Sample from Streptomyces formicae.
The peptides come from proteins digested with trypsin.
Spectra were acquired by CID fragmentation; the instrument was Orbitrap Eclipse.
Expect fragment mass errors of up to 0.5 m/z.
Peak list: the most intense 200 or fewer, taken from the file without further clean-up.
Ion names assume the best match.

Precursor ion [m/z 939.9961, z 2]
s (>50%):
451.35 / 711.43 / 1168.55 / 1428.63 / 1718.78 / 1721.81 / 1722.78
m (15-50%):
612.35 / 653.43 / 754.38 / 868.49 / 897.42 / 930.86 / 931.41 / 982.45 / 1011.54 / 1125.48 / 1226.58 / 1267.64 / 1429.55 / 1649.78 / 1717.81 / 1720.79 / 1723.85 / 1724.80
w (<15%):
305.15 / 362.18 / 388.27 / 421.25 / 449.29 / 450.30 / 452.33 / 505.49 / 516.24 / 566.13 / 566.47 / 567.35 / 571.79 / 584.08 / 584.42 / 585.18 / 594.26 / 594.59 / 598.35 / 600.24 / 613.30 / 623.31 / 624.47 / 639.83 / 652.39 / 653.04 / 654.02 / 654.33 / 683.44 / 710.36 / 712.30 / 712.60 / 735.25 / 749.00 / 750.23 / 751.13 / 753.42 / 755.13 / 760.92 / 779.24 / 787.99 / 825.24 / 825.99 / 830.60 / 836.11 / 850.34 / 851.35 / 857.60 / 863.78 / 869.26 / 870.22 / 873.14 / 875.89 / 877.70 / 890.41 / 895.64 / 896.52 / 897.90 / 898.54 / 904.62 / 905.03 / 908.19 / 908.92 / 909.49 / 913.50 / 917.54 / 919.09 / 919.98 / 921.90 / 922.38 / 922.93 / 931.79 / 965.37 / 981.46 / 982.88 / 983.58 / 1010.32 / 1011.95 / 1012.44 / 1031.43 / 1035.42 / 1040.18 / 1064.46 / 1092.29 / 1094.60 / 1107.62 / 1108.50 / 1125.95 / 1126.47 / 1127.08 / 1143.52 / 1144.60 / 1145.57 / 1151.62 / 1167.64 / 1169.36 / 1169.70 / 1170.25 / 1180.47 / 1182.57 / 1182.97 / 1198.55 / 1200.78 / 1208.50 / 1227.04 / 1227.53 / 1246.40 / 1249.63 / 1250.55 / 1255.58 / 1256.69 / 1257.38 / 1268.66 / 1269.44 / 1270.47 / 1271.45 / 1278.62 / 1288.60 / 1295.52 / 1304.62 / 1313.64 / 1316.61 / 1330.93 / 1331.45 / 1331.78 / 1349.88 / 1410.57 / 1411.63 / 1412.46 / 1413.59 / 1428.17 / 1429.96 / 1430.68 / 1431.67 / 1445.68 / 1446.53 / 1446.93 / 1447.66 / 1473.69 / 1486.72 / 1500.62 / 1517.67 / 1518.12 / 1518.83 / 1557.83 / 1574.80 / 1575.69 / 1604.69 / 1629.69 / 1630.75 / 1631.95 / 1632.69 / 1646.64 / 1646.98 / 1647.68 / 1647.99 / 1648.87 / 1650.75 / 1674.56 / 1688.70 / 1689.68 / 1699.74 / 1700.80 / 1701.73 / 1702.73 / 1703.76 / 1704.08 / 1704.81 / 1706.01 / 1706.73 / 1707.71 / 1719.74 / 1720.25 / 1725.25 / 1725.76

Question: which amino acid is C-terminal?
Lysine, written K.

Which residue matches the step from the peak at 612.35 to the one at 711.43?
Subtraction gives 99.08, which matches the residue mass of valine (V) (99.07).

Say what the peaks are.
m/z 451.35: y1
m/z 566.47: y2
m/z 653.43: y3
m/z 754.38: y4
m/z 868.49: y5
m/z 982.45: y6
m/z 1168.55: y7
m/z 1267.64: y8
m/z 1430.68: y9
m/z 1517.67: y10
m/z 362.18: b1
m/z 449.29: b2
m/z 612.35: b3
m/z 711.43: b4
m/z 897.42: b5
m/z 1011.54: b6
m/z 1125.48: b7
m/z 1226.58: b8
m/z 1313.64: b9
m/z 1428.63: b10
m/z 850.34: y5-H2O
m/z 1151.62: y7-NH3
m/z 594.26: b3-H2O
m/z 1208.50: b8-H2O
m/z 1410.57: b10-H2O
m/z 1411.63: b10-NH3
m/z 683.44: a4
m/z 930.86: precursor-H2O++
m/z 450.30: b2 isotope
m/z 452.33: y1 isotope
m/z 567.35: y2 isotope
m/z 613.30: b3 isotope
m/z 712.30: b4 isotope
m/z 1169.36: y7 isotope
m/z 1268.66: y8 isotope
m/z 1412.46: b10-NH3 isotope
m/z 1429.55: b10 isotope
m/z 1431.67: y9 isotope

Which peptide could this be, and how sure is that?
#1 (+304.21)-GSYVWNNTSDK(+304.21), 0.99

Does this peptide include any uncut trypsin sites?
Missed cleavages: none.

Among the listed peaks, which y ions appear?
y1, y2, y3, y4, y5, y6, y7, y8, y9 and y10.

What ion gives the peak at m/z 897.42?
m/z 897.42 represents b5, namely the first 5 residues (GSYVW), charge 1+.

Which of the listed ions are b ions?
b1, b2, b3, b4, b5, b6, b7, b8, b9 and b10.